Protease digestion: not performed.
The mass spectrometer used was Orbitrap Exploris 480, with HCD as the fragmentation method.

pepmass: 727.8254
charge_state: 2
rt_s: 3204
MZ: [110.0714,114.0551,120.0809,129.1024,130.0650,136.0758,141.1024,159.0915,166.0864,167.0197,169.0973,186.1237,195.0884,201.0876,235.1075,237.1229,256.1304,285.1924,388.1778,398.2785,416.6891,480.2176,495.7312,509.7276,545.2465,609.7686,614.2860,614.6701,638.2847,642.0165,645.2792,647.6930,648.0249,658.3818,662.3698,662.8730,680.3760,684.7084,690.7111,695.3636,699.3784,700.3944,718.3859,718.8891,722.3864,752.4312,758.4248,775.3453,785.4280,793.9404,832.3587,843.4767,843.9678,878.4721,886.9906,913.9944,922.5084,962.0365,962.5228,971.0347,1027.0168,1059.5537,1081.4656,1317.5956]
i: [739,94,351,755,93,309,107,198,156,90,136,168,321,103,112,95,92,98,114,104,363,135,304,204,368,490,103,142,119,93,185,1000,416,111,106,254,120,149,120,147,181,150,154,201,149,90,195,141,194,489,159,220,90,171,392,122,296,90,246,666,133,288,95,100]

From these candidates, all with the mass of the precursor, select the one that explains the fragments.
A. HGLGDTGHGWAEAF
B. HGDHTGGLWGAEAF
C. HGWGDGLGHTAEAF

HGLGDTGHGWAEAF, option A. Matched b and y ions per candidate: 14 for A, 10 for B and 8 for C.

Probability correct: 99%
Interpreted peaks: H immonium 110.0714, F immonium 120.0809, W immonium 159.0915, y1 166.0864, b2 195.0884, y2 237.1229, b8++ 388.1778, b9++ 416.6891, b5 480.2176, b10++ 509.7276, b11++ 545.2465, b12++ 609.7686, b7 638.2847, b13++ 645.2792, b8 775.3453, b9 832.3587, y13 1317.5956